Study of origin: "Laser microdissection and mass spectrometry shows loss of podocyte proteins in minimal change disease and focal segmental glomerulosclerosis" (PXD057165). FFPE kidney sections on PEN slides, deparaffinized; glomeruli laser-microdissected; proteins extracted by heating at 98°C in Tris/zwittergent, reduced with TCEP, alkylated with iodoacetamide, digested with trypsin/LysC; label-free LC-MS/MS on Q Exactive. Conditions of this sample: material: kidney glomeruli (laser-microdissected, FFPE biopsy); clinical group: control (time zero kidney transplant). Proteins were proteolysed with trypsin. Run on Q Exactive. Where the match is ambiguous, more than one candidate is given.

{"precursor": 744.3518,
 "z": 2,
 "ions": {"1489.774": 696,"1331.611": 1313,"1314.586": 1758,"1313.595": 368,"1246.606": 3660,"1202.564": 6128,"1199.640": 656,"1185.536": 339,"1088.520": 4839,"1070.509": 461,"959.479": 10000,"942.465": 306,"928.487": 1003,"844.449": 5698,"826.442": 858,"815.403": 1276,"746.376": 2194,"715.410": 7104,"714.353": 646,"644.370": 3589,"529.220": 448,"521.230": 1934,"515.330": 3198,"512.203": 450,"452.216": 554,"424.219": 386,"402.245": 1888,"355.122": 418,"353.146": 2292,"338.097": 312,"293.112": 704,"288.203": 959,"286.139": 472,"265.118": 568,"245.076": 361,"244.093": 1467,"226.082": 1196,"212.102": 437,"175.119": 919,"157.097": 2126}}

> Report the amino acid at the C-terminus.
The residue is arginine (R).

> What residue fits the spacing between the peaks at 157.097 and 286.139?
The residue matching the gap of 129.042 is glutamate (E), residue mass 129.043.

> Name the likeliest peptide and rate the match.
#1 GVENEDEAELNLR (99%)

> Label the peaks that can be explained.
175.119 → y1 +R
288.203 → y2 +L
402.245 → y3 +N
515.330 → y4 +L
644.370 → y5 +E
715.410 → y6 +A
844.449 → y7 +E
959.479 → y8 +D
1088.520 → y9 +E
1202.564 → y10 +N
1331.611 → y11 +E
157.097 → b2 +GV
286.139 → b3 +E
529.220 → b5 +NE
1313.595 → b12
826.442 → y7-H2O
1070.509 → y9-H2O
1185.536 → y10-NH3
1314.586 → y11-NH3
512.203 → b5-NH3
226.082 → int(EN-H2O)
244.093 → int(EN)
245.076 → int(ED)

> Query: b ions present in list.
b2, b3, b5 and b12.

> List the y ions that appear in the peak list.
y1, y2, y3, y4, y5, y6, y7, y8, y9, y10 and y11.

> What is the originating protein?
Nestin (NES, P48681), residues 971 to 983.

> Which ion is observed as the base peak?
The annotation at m/z 959.479 is y8, which stands for the last 8 residues (DEAELNLR), charge 1+.